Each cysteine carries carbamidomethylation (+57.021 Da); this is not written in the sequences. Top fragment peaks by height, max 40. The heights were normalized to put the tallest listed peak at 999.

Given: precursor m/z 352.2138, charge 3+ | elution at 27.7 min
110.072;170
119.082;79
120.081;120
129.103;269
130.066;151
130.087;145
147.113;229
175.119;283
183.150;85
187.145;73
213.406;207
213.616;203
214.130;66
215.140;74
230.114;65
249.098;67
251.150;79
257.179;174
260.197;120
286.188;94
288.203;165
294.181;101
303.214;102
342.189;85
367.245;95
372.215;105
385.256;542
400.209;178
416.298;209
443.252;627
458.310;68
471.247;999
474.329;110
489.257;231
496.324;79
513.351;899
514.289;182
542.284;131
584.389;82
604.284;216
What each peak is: [(147.113, "y1 +K"), (303.214, "y2 +R"), (416.298, "y3 +I"), (513.351, "y4 +P"), (257.179, "y4 2+"), (584.389, "y5 +A"), (214.130, "b2 +RG"), (400.209, "b3 +W"), (471.247, "b4 +A"), (542.284, "b5 +A"), (129.103, "y1-H2O"), (130.087, "y1-NH3"), (286.188, "y2-NH3"), (496.324, "y4-NH3"), (372.215, "a3"), (443.252, "a4"), (514.289, "a5"), (367.245, "PIR internal")]
Ranked matches:
1. RGWAAPIRK	99%
Elemental formula: C48H79N17O10 | Monoisotopic mass: 1053.6196 Da | Matched intensity: 59% | Protein's organism: Homo sapiens | Observed mass: 1053.620 Da

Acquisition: Monoclonal antibodies were used to immunoprecipitate their target proteins from cell culture extracts, maize or zebrafish tissue lysates. The specific bands, identified by comparison with a negative antibody control on SDS-PAGE and Western blot, were excised and analysed by LC-MS/MS to identify the antigen. Digest: trypsin. Fragmentation used: HCD.